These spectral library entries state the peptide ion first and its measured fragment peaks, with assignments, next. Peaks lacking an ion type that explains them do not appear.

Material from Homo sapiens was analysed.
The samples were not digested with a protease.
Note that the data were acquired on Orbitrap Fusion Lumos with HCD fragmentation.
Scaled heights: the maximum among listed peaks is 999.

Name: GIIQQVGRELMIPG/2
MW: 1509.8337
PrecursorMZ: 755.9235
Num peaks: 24
143.118 35 a2
155.082 26 y2-H2O
171.113 34 b2
173.092 999 y2
183.149 30 internal IP-CO
211.144 20 internal IP
242.150 39 internal IQ
284.197 21 b3
286.176 58 y3
426.756 44 b8++
491.277 205 b9++
547.820 34 b10++
613.339 20 b11++
852.506 21 b8
872.463 34 y8
971.536 25 y9
981.549 196 b9
1094.631 191 b10
1099.590 21 y10
1197.675 93 a11
1225.673 505 b11
1227.657 37 y11
1310.763 410 a12
1338.756 482 b12
Certainty: very high, 98%

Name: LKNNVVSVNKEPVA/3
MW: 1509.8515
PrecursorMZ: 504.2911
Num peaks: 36
159.113 205 internal VS-CO
169.134 155 internal PV-CO
187.108 119 internal VS
189.123 95 y2
197.128 124 internal PV
229.093 127 internal NN
242.187 125 b2
243.145 304 internal KN
276.661 85 b5-NH3++
285.174 211 b5++
286.176 276 y3
328.160 264 internal NNV
354.177 91 internal NKE-H2O
372.188 321 internal NKE
415.219 93 y4
429.245 277 internal SVNK
453.246 168 b4-NH3
456.257 115 internal KNNV
469.240 100 internal NKEP
470.273 294 b4
471.258 123 internal VNKE
541.350 115 a5
543.317 141 y5
552.315 349 b5-NH3
569.341 999 b5
604.345 172 b11-H2O++
613.349 749 b11++
639.344 119 y6-H2O
657.357 607 y6
661.876 285 b12++
668.410 268 b6
711.404 122 b13++
737.435 88 b7-H2O
755.443 218 b7
756.429 144 y7
843.458 544 y8
Certainty: very high, 99%